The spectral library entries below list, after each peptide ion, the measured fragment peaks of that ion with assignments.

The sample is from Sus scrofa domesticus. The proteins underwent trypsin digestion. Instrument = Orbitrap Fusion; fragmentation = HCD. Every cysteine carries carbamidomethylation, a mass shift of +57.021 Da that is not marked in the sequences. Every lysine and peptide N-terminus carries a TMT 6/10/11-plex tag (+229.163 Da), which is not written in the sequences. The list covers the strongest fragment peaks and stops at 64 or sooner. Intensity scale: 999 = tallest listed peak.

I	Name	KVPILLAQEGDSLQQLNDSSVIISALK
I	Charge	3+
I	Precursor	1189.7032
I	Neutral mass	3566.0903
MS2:
120.081   87;
138.055   155;
173.487   161;
173.496   508;
175.119   111;
230.170   746 cleaved tag;
240.097   108;
242.150   101 int(LQ);
248.180   569;
257.124   105 int(QQ);
343.753   82 b2^2;
376.275   999 y1;
434.823   191;
448.820   266 b4^2;
457.193   147;
489.359   511 y2;
505.362   603 b5^2;
548.319   129;
560.396   259 y3;
561.904   498 b6^2;
587.428   445 b1;
597.422   459 b7^2;
602.442   101;
605.935   125;
647.428   866 y4;
658.502   151 a2;
661.452   305 b8^2;
665.855   186;
686.496   599 b2;
703.491   195;
725.972   298 b9^2;
754.486   99 b10^2;
760.512   725 y5;
789.417   350;
803.488   81 b11-NH3^2;
811.997   646 b11^2;
834.529   141;
846.506   476 b12-H2O^2;
855.014   89;
855.512   527 b12^2;
873.596   641 y6;
887.900   86;
888.908   101;
889.555   119;
896.632   248 b4;
902.506   156;
903.050   160 b13-H2O^2;
912.056   137 b13^2;
972.664   104 y7;
976.084   197 b14^2;
976.587   291 b14^2 iso1;
997.592   121;
1009.718   350 b5;
1016.546   135;
1040.106   107 b15^2;
1040.612   172 b15^2 iso1;
1059.696   206 y8;
1122.798   250 b6;
1146.726   184 y9;
1193.836   223 b7;
1217.617   80;
1261.753   121 y10;
1321.892   82 b8;
1375.796   158 y11
$$$$
Assignment confidence: very high

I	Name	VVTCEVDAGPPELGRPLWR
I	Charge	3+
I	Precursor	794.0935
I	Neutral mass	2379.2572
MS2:
102.055   60 E immonium;
110.071   97;
136.075   126;
143.118   75;
159.076   79;
173.488   135;
173.497   274;
175.118   329 y1;
188.159   60;
201.122   77;
230.170   979 cleaved tag;
248.180   366;
301.243   152 a1;
329.238   254 b1;
343.254   59;
372.280   58;
376.275   864;
428.306   193 b2;
449.274   95 y7^2;
458.280   91;
486.259   61;
489.359   508;
529.354   124 b3;
536.783   96;
550.780   260;
554.309   68 y4-NH3;
571.334   182 y4;
602.335   135 y10-NH3^2;
602.443   148;
610.847   77 y10^2;
611.349   105 y10^2 iso1;
656.820   246;
657.378   78;
674.877   589 y12^2;
675.378   667 y12^2 iso1;
689.384   108 b4;
697.409   121;
715.454   358;
717.104   74;
717.355   71;
717.470   224;
738.365   96;
761.406   74;
762.972   999;
767.432   83 y6-NH3;
772.085   69;
787.398   90;
788.505   59;
790.429   71 a5;
800.377   58;
805.058   60;
810.489   146;
810.731   82;
818.426   236 b5;
865.087   65;
915.461   72;
917.500   80 b6;
977.485   64;
1026.519   115 y18^2;
1032.520   245 b7;
1100.554   58;
1106.606   134 y9-NH3;
1112.073   77;
1160.580   83 b9
$$$$
Assignment confidence: very high